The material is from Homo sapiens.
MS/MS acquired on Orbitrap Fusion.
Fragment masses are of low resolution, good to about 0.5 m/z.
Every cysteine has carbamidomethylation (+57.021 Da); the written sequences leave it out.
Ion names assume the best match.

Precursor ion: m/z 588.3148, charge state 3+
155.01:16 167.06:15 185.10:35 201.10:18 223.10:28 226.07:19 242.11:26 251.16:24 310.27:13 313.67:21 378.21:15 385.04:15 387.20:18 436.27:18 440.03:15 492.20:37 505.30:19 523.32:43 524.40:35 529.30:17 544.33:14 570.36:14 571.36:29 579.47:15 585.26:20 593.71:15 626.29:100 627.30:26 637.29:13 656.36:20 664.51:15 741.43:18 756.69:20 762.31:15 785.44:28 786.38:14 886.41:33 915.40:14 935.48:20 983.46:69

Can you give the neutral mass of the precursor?
1761.923 Da, obtained as 3 × (m/z − 1.00728).

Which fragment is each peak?
185.10  y1 +R(+10)
201.10  y3²⁺ +TD
529.30  y5 +GA
626.29  y6 +P
313.67  y6²⁺
762.31  y7 +K(+8)
251.16  b2 +HL
387.20  b3 +K(+8)
167.06  y1-H2O
570.36  b5-NH3
983.46  b9-H2O
492.20  b9-H2O²⁺
637.29  b12-H2O²⁺
223.10  a2
627.30  y6 M+1

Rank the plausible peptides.
HLK(+8)AEVDAEK(+8)PGATDR(+10), firm, 99%

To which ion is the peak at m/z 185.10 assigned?
That peak, m/z 185.10, is y1: the last residue (R), charge 1+.